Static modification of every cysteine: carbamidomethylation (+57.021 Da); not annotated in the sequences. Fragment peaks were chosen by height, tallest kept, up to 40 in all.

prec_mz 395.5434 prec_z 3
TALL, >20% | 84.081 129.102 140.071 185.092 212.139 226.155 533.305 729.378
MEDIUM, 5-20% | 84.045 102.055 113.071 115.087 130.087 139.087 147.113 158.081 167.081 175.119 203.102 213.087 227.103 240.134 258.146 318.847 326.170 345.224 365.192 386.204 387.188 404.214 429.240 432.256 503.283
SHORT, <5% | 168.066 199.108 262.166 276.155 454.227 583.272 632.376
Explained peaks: y1 at 147.113, y2 at 276.155, y3 at 404.214, y4 at 503.283, y6 at 729.378, y6²⁺ at 365.192, y7²⁺ at 429.240, y8³⁺ at 318.847, y1-H2O at 129.102, y1-NH3 at 130.087, y2-H2O at 258.146, y3-H2O at 386.204, y3-NH3 at 387.188, b2-H2O at 213.087, a1 at 102.055, a2 at 203.102, internal PEV at 326.170, internal PEVQ at 454.227, internal PEVQE at 583.272, E-H2O immonium at 84.045, K-NH3 immonium at 84.081
Likeliest peptide: ETPKPEVQEK
Match probability: 99%
Modified residues: none
Intensity explained: 48%
Cleavages seen: 7 of 9
Protein: IF rod domain-containing protein (NEFH, A0ABI7ZCU4)
Species: Felis catus
Stretches of unproven order: E1-T2, P5-E6

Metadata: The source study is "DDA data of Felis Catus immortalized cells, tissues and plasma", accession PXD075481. The sample under study is from Felis catus. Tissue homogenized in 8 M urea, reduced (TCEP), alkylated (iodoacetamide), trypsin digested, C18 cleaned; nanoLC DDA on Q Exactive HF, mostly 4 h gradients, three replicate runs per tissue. Conditions of this sample: material: brain tissue; health: healthy. The proteins had been digested by trypsin. The fragmentation method was HCD, and the measurements were made on Q Exactive HF.